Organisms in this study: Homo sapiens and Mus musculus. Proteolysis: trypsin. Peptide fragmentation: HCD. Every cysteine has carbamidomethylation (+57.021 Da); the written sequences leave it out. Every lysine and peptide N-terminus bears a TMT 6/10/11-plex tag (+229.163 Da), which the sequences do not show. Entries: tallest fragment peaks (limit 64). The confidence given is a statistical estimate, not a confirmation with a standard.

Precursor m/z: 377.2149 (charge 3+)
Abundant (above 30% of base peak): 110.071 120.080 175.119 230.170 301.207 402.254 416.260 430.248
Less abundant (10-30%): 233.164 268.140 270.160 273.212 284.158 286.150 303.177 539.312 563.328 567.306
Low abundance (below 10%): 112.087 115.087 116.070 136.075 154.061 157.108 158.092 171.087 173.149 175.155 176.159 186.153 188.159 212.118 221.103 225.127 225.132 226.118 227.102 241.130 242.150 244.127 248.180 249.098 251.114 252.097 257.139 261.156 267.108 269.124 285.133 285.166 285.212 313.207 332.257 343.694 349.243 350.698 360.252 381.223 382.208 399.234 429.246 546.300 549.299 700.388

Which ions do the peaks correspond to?
b2: 430.248
imm H: 110.071
imm F: 120.080
a2: 402.254
whole tag: 230.170
b1: 301.207
y3: 416.260
y1: 175.119
y4: 563.328
a1: 273.212
y2: 303.177
y2-NH3: 286.150
b3: 567.306
a3: 539.312
b3++: 284.158
internal-LQ: 242.150
y1-NH3: 158.092
y3-NH3: 399.234
imm R-NH3: 112.087
internal-HF: 285.133
internal-EH-H2O: 249.098
y4-NH3: 546.300
internal-HF-CO: 257.139
y5++: 350.698
internal-EH: 267.108
y2-H2O: 285.166
y1-H2O: 157.108
b3-H2O: 549.299
y5: 700.388

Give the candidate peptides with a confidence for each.
#1 AEHFLQR (prob. 99%)

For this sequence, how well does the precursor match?
The calculated m/z equals 377.2154; accordingly, the error equals -1.2 ppm.

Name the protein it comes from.
Exostosin-like 2 (Extl2, Q9ES89, Mus musculus), residues 287 to 293.

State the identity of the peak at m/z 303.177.
m/z 303.177 corresponds to y2, i.e. the last 2 residues (QR), charge 1+.